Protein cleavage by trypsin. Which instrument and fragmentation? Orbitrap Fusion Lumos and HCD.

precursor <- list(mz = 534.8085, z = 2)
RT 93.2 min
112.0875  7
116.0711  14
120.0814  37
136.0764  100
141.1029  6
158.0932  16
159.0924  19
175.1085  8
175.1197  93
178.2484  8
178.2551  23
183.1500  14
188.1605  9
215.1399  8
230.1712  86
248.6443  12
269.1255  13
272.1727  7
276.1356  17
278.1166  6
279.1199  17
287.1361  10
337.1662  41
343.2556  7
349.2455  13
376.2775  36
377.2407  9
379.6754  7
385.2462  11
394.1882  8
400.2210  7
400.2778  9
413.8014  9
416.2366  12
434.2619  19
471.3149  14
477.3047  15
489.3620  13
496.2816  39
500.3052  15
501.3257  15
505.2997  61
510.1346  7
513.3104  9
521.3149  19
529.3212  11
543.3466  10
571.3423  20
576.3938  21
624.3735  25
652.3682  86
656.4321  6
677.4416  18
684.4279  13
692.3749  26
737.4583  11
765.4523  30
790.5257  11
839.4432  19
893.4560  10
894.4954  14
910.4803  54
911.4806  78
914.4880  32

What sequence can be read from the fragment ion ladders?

The precursor is at m/z 534.8085, its charge is 2+, and its neutral mass is 1067.602 Da.

The b ions, taken from the N-terminus, build up from a proton (1.007):
b1 377.2407: +376.2334 = F with the terminal +229.16
b2 434.2619: +57.0212 = G
b3 505.2997: +71.0378 = A
b4 652.3682: +147.0685 = F
b5 765.4523: +113.0841 = L/I
b6 894.4954: +129.0431 = E
From: last b ion; to: whole peptide (MH+ - H2O); difference: 156.10 = R

Peptide match (+229.16)-FGAFLER; calc. mass 1067.597 Da. Note that the steps do not separate L from I.

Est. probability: 99%
Annotation: 175.1197: y1+ +R, 692.3749: y6+, 377.2407: b1+ +(+229.16)-F, 434.2619: b2+ +G, 505.2997: b3+ +A, 652.3682: b4+ +F, 765.4523: b5+ +L, 894.4954: b6+ +E, 158.0932: y1-NH3+, 287.1361: y2-NH3+, 400.2210: y3-NH3+, 349.2455: a1+, 477.3047: a3+, 624.3735: a4+, 737.4583: a5+, 276.1356: GAF internal, 112.0875: R-NH3 immonium, 120.0814: F immonium, 230.1712: cleaved tag